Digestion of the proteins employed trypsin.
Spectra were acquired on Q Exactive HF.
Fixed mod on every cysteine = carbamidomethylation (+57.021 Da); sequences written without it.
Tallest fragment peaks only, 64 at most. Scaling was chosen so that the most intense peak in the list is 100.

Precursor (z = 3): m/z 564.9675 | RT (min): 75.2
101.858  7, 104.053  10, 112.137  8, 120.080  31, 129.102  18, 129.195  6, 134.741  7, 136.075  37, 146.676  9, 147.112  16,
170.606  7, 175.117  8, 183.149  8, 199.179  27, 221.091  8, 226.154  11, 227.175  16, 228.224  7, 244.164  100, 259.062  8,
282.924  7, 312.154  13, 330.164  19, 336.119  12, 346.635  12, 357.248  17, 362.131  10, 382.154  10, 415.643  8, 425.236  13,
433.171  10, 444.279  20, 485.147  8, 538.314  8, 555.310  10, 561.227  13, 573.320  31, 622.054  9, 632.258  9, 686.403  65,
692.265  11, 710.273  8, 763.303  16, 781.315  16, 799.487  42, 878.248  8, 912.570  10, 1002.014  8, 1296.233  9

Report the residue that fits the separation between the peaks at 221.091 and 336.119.
Difference 115.028, in line with aspartate (D) (residue mass 115.027).

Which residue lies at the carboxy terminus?
Lysine, K.

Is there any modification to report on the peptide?
No, none to report.

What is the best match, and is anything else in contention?
1. YGDAAMTALILESLPK (prob. 99%)

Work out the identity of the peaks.
147.112,y1
244.164,y2
357.248,y3
444.279,y4
573.320,y5
686.403,y6
799.487,y7
912.570,y8
221.091,b2
336.119,b3
710.273,b7
781.315,b8
129.102,y1-H2O
226.154,y2-H2O
555.310,y5-H2O
692.265,b7-H2O
763.303,b8-H2O
199.179,internal LI-CO
227.175,internal LI
312.154,internal LES-H2O
330.164,internal LES
104.053,imm. M
136.075,imm. Y

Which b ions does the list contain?
b2, b3, b7 and b8.

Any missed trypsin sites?
No site was missed.

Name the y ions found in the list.
y1, y2, y3, y4, y5, y6, y7 and y8.